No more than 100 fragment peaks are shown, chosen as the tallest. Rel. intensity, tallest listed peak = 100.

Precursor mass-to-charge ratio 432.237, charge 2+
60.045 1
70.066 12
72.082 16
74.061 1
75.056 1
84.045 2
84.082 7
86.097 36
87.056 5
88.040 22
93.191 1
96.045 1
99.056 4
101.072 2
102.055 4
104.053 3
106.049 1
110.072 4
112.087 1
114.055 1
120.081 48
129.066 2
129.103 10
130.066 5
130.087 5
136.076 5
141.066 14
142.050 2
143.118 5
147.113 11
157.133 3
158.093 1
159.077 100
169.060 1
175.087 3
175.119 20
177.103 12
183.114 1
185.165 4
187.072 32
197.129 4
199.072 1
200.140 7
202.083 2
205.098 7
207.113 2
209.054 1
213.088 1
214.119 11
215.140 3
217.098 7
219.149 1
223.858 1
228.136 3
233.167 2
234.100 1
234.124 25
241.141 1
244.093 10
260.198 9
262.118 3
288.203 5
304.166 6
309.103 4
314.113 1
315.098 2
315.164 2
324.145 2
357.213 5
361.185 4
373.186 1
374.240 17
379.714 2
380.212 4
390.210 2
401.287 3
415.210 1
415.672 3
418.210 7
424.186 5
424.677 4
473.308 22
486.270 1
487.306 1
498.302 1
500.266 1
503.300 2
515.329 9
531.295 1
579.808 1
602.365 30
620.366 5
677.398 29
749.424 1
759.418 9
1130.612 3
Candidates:
  DAGFVNIK, probability 0.99
Modifications: none
Elemental formula: C39H62N10O12
Calculated monoisotopic mass: 862.4549 Da
Matched intensity: 63%
Backbone bonds with an ion: 6 of 7
Protein: Methyltransferase (SMACR_02092, A0A8S8ZKD6)
Location: 311-318
Stretches of unproven order: D1-A2
Peaks accounted for: 72.082 -> Imm-V | 84.082 -> Imm-K-NH3 | 86.097 -> Imm-L/I | 87.056 -> Imm-N | 88.040 -> a1 | 101.072 -> internal AG-CO | 120.081 -> Imm-F | 129.066 -> internal AG | 129.103 -> y1-H2O | 130.087 -> y1-NH3 | 147.113 -> y1 | 159.077 -> a2 | 169.060 -> b2-H2O | 177.103 -> internal GF-CO | 187.072 -> b2 | 200.140 -> internal NI-CO | 205.098 -> internal GF | 214.119 -> internal VN | 228.136 -> internal NI | 244.093 -> b3 | 260.198 -> y2 | 304.166 -> internal GFV | 357.213 -> y3-NH3 | 361.185 -> internal FVN | 374.240 -> y3 | 418.210 -> internal GFVN | 473.308 -> y4 | 677.398 -> y6

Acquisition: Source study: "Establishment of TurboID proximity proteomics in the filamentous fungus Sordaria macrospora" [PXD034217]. The specimen is from Sordaria macrospora. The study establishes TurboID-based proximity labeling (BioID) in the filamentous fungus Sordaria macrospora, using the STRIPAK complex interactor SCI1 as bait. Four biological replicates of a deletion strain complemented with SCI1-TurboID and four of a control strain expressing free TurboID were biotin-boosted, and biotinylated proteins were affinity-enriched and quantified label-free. Recorded for this sample: material: mycelium; medium: Sordaria Westergaard's medium with 50 nM biotin and 40 mg/L arginine; time: 4 days growth; treatment: biotin boost 10 µM, 30 min; extract: biotin affinity purification (Strep-Tactin). Cleavage enzyme: trypsin. Spectrometer: Q Exactive HF. Fragments with a clear isotope pattern were recalculated as singly charged ions.